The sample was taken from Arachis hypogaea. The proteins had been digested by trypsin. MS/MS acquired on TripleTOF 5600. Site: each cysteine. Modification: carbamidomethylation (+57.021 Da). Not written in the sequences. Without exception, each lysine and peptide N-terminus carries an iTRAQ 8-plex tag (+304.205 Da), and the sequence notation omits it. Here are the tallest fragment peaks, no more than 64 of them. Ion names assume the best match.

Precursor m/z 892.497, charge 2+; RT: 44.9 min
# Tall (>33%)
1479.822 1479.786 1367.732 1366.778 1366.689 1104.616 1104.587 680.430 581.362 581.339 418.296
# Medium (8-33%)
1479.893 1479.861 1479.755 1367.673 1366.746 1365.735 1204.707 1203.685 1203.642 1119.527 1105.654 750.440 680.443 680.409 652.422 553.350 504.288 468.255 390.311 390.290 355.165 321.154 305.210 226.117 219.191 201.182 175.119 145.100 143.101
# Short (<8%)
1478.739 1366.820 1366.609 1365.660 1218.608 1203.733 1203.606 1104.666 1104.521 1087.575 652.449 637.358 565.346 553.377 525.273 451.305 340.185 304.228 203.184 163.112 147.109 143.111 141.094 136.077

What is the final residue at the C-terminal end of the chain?
R = arginine.

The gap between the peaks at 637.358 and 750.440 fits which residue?
Delta = 113.082; match: leucine or isoleucine (L/I) (residue mass 113.084).

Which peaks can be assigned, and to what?
136.077 -> immonium Y | 175.119 -> y1 | 305.210 -> whole tag | 321.154 -> y2-17 | 355.165 -> internal-PQE | 390.311 -> a1 | 418.296 -> b1 | 504.288 -> y8^2 | 553.377 -> a2 | 581.339 -> internal-PQELI | 581.362 -> b2 | 637.358 -> y5 | 652.422 -> a3 | 680.430 -> b3 | 750.440 -> y6 | 1087.575 -> y9-17 | 1104.616 -> y9 | 1203.685 -> y10 | 1204.707 -> y10 iso1 | 1366.746 -> y11

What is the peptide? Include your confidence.
  LYVPQELISVYR, probability 0.99

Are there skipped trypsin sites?
None were missed.

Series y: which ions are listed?
y1, y5, y6, y8, y9, y10 and y11.

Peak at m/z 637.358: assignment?
The peak at m/z 637.358 is the ion y5, which here means the last 5 residues (ISVYR), charge 1+.

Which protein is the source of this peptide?
pyridoxal kinase (Ahy_A06g028685, A0A445CRE7), residues 132 to 143 (not unique: other genes encoding it, 2).